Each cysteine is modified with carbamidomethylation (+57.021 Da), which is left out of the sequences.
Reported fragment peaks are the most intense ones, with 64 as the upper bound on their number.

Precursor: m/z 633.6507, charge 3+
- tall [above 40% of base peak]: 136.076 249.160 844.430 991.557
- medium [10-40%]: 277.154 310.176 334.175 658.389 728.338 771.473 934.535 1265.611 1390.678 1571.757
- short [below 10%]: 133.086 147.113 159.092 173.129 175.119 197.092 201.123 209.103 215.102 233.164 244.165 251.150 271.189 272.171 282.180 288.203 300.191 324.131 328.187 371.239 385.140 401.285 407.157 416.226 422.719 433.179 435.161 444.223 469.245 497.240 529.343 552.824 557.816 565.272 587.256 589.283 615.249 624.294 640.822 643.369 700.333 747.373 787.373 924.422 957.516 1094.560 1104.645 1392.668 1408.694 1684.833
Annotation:
* 136.076 = imm. Y
* 175.119 = y(1)
* 197.092 = b(2)-H2O
* 215.102 = b(2)
* 272.171 = y(2)
* 300.191 = a(3)
* 310.176 = b(3)-H2O
* 324.131 = int(DAH)
* 328.187 = b(3)
* 371.239 = y(3)
* 407.157 = int(YQD)
* 422.719 = y(7)++
* 640.822 = y(11)++
* 747.373 = y(6)
* 844.430 = y(7)
* 924.422 = b(8)-H2O
* 957.516 = y(8)
* 1390.678 = y(12)-H2O
* 1408.694 = y(12)
* 1571.757 = y(13)
* 1684.833 = y(14)
Top hit: (fo)-VSLYQDAHIPDNFVPR
Estimated probability: 0.55
Close rivals: VS(fo)LYQDAHIPDNFVPR [0.30]

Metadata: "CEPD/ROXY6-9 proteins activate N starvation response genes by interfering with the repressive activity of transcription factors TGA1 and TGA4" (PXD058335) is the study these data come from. Taxonomy: Arabidopsis thaliana. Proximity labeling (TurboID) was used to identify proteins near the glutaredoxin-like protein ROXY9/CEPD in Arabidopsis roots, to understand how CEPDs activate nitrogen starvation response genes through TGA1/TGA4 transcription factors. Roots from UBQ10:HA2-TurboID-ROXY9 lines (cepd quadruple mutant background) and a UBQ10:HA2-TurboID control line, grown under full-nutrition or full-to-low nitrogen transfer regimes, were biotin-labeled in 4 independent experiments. Sample conditions: strain: Col-0; material: root; treatment: biotin 150 µM, 1 h; extract: streptavidin pull-down of biotinylated proteins. Peptides were generated by digestion with trypsin. These spectra were measured on Q Exactive HF. Peaks come from MaxQuant's processed lists, in which most multiply charged fragments are given as 1+.